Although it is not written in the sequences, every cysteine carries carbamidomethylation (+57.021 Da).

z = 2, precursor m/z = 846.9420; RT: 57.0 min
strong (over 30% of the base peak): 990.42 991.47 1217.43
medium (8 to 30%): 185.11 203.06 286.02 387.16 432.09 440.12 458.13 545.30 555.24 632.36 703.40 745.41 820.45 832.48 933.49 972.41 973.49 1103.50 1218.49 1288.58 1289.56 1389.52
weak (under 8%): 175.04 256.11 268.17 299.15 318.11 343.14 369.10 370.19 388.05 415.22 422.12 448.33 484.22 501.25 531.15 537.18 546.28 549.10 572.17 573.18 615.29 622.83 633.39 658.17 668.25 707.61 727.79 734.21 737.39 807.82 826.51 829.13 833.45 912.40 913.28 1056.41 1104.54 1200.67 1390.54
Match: TTTTANLGTSLSLNGNK
Estimated confidence: 99%
Modifications: none
Formula: C69H121N21O28
Precursor error: +0.3 ppm
Share of listed intensity explained: 74%
From protein: Septum site-determining protein MinD (minD, D6GSJ5)
Neutral mass: 1691.869 Da
Annotated peaks:
990.42	y10
991.47	y10 13C
1217.43	y12
1103.50	y11
1218.49	y12 13C
832.48	y8
1288.58	y13
432.09	y4
632.36	y6
286.02	b3-H2O
933.49	y9
185.11	b2-H2O
972.41	y10-H2O
458.13	b5-H2O
545.30	y5
1289.56	y13 13C
203.06	b2
1389.52	y14
973.49	y10-H2O 13C
745.41	y7
387.16	b4-H2O
703.40	b7
318.11	y3
1104.54	y11 13C
1200.67	y12-NH3
573.18	b6-NH3
175.04	a2
546.28	y5 13C
1390.54	y14 13C
415.22	y4-NH3
448.33	a5
615.29	y6-NH3
633.39	y6 13C
572.17	b6-H2O

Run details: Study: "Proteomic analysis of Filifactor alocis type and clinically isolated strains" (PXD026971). Species of origin: Filifactor alocis. Sample details: material: cells; medium: fastidious anaerobe agar; time: 3 days; extract: tryptic digest (PreOmics iST). The digest was prepared with trypsin. Tandem mass spectra were obtained on Orbitrap Fusion by means of HCD fragmentation. Expect fragment mass errors of up to 0.5 m/z.